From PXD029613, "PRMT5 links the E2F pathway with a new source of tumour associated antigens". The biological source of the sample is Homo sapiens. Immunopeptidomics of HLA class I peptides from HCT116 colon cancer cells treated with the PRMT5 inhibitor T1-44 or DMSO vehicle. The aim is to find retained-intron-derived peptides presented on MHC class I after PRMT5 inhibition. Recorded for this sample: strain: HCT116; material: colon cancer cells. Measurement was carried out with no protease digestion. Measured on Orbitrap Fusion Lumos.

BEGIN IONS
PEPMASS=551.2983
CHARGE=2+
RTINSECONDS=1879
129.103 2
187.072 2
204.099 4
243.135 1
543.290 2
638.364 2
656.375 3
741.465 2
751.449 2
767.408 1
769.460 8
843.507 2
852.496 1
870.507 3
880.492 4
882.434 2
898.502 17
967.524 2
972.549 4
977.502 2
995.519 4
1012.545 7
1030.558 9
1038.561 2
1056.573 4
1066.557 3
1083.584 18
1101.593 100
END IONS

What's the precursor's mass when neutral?
1100.582 Da, i.e. (m/z − 1.00728) × 2.

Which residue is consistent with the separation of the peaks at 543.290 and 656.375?
It works out to 113.085, which fits leucine or isoleucine (L/I) (residue mass 113.084).

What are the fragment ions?
204.099: y2 +NA | 843.507: y7 | 972.549: y8 +E | 543.290: b4 | 656.375: b5 +I | 769.460: b6 +L | 898.502: b7 +E | 1012.545: b8 +N | 187.072: y2-NH3 | 638.364: b5-H2O | 751.449: b6-H2O | 880.492: b7-H2O | 995.519: b8-NH3 | 741.465: a6 | 870.507: a7 | 1101.593: precursor

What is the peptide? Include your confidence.
EERKILENA
Probability: 0.98

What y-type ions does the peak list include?
y2, y7 and y8.